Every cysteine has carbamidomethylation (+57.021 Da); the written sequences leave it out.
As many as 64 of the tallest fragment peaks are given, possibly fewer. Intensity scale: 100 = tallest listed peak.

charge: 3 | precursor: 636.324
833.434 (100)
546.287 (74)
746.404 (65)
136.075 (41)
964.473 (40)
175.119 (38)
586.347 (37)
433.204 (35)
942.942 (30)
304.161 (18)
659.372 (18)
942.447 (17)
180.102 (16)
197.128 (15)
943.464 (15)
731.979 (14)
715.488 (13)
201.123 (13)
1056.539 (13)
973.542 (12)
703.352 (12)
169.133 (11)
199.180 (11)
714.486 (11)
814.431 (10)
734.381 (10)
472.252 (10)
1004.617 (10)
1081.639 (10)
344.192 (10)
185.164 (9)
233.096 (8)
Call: LQK[+114.0429]TGTAEMSSILEER
Probability correct: 99%
Bonds covered: 8 of 15; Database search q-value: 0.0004; From protein: ATP synthase F(1) complex subunit alpha, mitochondrial (Atp5f1a, Q03265); Position in protein: 43-58; Species: Mus musculus; Order not fixed by the main ion series: L1-E8
Fragment annotation:
833.434 (100) "y7+"
546.287 (74) "y4+"
746.404 (65) "y6+"
136.075 (41) "?"
964.473 (40) "y8+"
175.119 (38) "y1+"
586.347 (37) "?"
433.204 (35) "y3+"
942.942 (30) "?"
304.161 (18) "y2+"
659.372 (18) "y5+"
942.447 (17) "?"
180.102 (16) "?"
197.128 (15) "?"
943.464 (15) "?"
731.979 (14) "?"
715.488 (13) "?"
201.123 (13) "int(SI)"
1056.539 (13) "?"
973.542 (12) "?"
703.352 (12) "?"
169.133 (11) "?"
199.180 (11) "?"
714.486 (11) "?"
814.431 (10) "?"
734.381 (10) "?"
472.252 (10) "int(QK[+114.0429]T)"
1004.617 (10) "?"
1081.639 (10) "?"
344.192 (10) "int(K[+114.0429]T)"
185.164 (9) "?"
233.096 (8) "?"

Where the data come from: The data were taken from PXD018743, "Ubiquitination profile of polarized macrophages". The sample originates from Mus musculus. Experimental condition: material: macrophages; treatment: vehicle (PBS); extract: K-ε-GG ubiquitin remnant peptide enrichment. Proteins were proteolysed with trypsin. Note that the data were acquired on Q Exactive with HCD fragmentation.